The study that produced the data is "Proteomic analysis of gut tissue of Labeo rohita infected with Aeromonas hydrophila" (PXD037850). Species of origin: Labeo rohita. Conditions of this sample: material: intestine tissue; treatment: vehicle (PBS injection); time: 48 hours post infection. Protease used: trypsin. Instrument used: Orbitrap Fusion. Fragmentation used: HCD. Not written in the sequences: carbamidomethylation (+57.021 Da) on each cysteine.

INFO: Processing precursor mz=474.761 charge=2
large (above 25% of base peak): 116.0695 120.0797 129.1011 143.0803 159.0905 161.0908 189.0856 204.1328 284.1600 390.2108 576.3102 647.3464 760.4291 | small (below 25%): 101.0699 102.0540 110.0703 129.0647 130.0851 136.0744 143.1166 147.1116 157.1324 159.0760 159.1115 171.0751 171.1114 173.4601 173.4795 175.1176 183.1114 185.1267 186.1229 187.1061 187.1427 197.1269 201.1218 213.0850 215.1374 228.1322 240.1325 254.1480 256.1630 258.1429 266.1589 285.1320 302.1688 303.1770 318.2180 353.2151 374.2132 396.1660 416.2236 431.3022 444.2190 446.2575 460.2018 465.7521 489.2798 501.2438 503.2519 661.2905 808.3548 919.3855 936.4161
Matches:
  STIASVWGK (prob. 99%)
Monoisotopic mass: 947.5076 Da
Intensity explained: 63%
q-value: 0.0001
From protein: GATOR complex protein NPRL3 (ROHU_017592, A0A498NFT9)
Protein's organism: Labeo rohita
Observed mass: 947.507 Da
Peak annotations:
129.10	y1-H2O
130.09	y1-NH3
147.11	y1
157.13	IA-CO internal
159.08	AS internal
159.09	immonium W
161.09	a2
171.08	b2-H2O
185.13	IA internal
186.12	y2-H2O
187.11	y2-NH3
187.14	TI-CO internal
189.09	b2
197.13	TI-H2O internal
204.13	y2
215.14	TI internal
240.13	ASV-H2O internal
258.14	ASV internal
284.16	b3-H2O
302.17	b3
390.21	y3
444.22	ASVW internal
465.75	p-H2O++
489.28	y4
576.31	y5
647.35	y6
760.43	y7
Probable co-eluting peptide: GAVASVQFDDFHK/3 at m/z 474.23, with b2 129.06, b3 228.13, y5 661.29, y6 808.35, y7 936.42